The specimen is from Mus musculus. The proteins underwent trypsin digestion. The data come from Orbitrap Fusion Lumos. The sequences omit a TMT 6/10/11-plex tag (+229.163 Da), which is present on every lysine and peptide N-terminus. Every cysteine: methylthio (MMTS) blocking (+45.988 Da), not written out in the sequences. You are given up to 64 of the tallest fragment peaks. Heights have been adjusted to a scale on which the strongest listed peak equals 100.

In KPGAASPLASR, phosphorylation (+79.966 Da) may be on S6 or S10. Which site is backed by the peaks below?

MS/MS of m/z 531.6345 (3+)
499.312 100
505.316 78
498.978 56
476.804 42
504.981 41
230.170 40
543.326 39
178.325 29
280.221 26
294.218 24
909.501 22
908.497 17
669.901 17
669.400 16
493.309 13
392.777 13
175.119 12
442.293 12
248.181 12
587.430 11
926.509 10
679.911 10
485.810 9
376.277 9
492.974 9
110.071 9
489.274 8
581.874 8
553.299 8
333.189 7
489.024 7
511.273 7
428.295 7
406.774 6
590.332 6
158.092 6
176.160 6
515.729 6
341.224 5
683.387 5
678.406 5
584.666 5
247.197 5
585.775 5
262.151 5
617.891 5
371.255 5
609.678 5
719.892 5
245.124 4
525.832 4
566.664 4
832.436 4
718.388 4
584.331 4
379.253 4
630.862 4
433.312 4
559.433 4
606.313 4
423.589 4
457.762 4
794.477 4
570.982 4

Putting the modification on S6 matches y2+ at 262.151, y3+ at 333.189 and y5+ at 543.326; putting it on S10 does not. The modification is placed on S6, which gives KPGAAS(+79.97)PLASR.

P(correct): 99%
Ions assigned:
158.09	y1-NH3+
175.12	y1+
230.17	tag ion
245.12	y2-NH3+
262.15	y2+
294.22	b1++
333.19	y3+
371.26	b3++
406.77	b4++
442.29	b5++
476.80	b6-H3PO4++
498.98	prec-H3PO4+++
499.31	prec-H3PO4+++ isotope
543.33	y5+
559.43	a1+
581.87	b8-H3PO4++
587.43	b1+
630.86	b8++
683.39	y7-H3PO4+
908.50	y10-H3PO4+